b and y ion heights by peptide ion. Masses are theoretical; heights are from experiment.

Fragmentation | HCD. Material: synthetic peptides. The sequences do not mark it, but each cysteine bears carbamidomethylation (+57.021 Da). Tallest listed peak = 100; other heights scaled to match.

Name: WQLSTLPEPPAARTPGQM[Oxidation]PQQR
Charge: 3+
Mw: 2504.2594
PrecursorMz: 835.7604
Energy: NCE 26
moz: [175.1190, 315.1452, 428.2292, 515.2612, 729.3930, 775.8964, 826.4457, 840.4177, 888.9442, 945.4861, 996.0100, 1039.5260, 1096.0680]
rel: [2, 24, 9, 2, 6, 24, 3, 2, 100, 16, 17, 33, 46]
ann: ["y(1)", "b(2)", "b(3)", "b(4)", "b(6)", "y(14)++", "b(7)", "y(15)++", "y(16)++", "y(17)++", "y(18)++", "y(19)++", "y(20)++"]

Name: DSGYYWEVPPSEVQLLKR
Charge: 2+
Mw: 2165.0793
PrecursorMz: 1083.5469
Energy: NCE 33
moz: [175.1190, 203.0663, 260.0877, 303.2139, 416.2980, 423.1510, 529.3820, 535.3218, 583.8482, 586.2144, 633.3824, 657.4406, 756.5090, 772.2937, 885.5516, 901.3363, 972.5837, 1000.4047, 1069.6365, 1166.6892, 1265.7576, 1394.8002, 1580.8795]
rel: [2, 1, 2, 1, 1, 8, 1, 1, 12, 6, 1, 1, 2, 6, 1, 9, 1, 4, 8, 100, 11, 7, 4]
ann: ["y(1)", "b(2)", "b(3)", "y(2)", "y(3)", "b(4)", "y(4)", "y(9)++", "y(10)++", "b(5)", "y(11)++", "y(5)", "y(6)", "b(6)", "y(7)", "b(7)", "y(8)", "b(8)", "y(9)", "y(10)", "y(11)", "y(12)", "y(13)"]

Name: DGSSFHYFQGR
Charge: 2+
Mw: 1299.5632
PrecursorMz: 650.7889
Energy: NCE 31
moz: [173.0557, 175.1190, 232.1404, 260.0877, 347.1198, 360.1990, 404.1985, 477.7327, 494.1881, 507.2674, 521.2487, 535.2224, 564.7647, 593.2755, 631.2471, 670.3307, 794.3104, 807.3896, 941.3788, 954.4581, 1041.4901, 1069.4374, 1126.4589, 1128.5221]
rel: [8, 7, 13, 8, 4, 14, 52, 16, 1, 53, 18, 1, 14, 45, 21, 100, 11, 73, 4, 18, 10, 2, 1, 2]
ann: ["b(2)", "y(1)", "y(2)", "b(3)", "b(4)", "y(3)", "y(6)++", "y(7)++", "b(5)", "y(4)", "y(8)++", "b(9)++", "y(9)++", "y(10)++", "b(6)", "y(5)", "b(7)", "y(6)", "b(8)", "y(7)", "y(8)", "b(9)", "b(10)", "y(9)"]

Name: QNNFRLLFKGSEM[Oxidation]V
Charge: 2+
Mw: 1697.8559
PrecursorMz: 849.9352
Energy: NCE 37
moz: [243.1088, 265.1216, 609.8408, 660.3212, 666.3127, 773.4053, 886.4894, 1033.5577, 1161.6527]
rel: [22, 47, 20, 33, 19, 29, 53, 100, 69]
ann: ["b(2)", "y(2)", "b(10)++", "b(5)", "y(6)", "b(6)", "b(7)", "b(8)", "b(9)"]

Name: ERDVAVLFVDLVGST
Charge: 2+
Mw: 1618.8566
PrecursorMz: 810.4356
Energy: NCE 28
moz: [120.0655, 207.0975, 363.1874, 392.2216, 465.7558, 476.2715, 515.2900, 572.8035, 629.3455, 670.3519, 678.8797, 690.3668, 783.4359, 930.5043, 1029.5728, 1144.5997, 1257.6837, 1356.7522, 1413.7737]
rel: [22, 16, 25, 8, 47, 9, 24, 97, 34, 61, 15, 11, 65, 53, 42, 100, 57, 30, 19]
ann: ["y(1)", "y(2)", "y(4)", "b(7)++", "b(8)++", "y(5)", "b(9)++", "b(10)++", "b(11)++", "b(6)", "b(12)++", "y(7)", "b(7)", "b(8)", "b(9)", "b(10)", "b(11)", "b(12)", "b(13)"]